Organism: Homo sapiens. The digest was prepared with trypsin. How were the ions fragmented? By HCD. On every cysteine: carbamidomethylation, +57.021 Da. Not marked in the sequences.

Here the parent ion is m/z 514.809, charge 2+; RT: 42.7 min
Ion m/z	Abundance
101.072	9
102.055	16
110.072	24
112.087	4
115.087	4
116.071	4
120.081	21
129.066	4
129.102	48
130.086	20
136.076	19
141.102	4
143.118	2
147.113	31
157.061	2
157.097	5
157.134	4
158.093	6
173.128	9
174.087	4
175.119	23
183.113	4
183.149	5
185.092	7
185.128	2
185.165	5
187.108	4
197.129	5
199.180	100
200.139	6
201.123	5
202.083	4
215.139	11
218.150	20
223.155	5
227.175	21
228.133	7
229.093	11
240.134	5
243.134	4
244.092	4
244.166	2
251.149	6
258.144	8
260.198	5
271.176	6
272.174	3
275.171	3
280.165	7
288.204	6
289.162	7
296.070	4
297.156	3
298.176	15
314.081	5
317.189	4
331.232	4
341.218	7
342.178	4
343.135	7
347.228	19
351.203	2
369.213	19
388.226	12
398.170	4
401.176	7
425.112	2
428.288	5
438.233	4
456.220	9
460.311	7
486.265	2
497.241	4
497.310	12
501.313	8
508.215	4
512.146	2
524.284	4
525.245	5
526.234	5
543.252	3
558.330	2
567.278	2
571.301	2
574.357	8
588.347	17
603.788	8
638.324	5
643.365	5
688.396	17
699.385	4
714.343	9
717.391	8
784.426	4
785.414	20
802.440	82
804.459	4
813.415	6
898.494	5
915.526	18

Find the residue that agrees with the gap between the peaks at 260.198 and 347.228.
A residue mass of 87.032, that of serine (S), matches the observed gap of 87.030.

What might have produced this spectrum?
#1 LLNNNLSLK (very high, 99%)

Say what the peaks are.
mz,ion
129.102,y1-H2O
130.086,y1-NH3
147.113,y1
199.180,a2
227.175,b2
260.198,y2
341.218,b3
342.178,int(LNN)
343.135,int(NNN)
347.228,y3
438.233,b4-NH3
456.220,int(LNNN)
460.311,y4
574.357,y5
688.396,y6
784.426,y7-H2O
785.414,y7-NH3
802.440,y7
898.494,y8-NH3
915.526,y8

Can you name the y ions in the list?
y1, y2, y3, y4, y5, y6, y7 and y8.

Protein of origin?
Armadillo repeat-containing protein 3 (ARMC3, Q5W041), residues 547 to 555.

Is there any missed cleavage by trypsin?
No missed cleavages.

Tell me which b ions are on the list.
b2 and b3.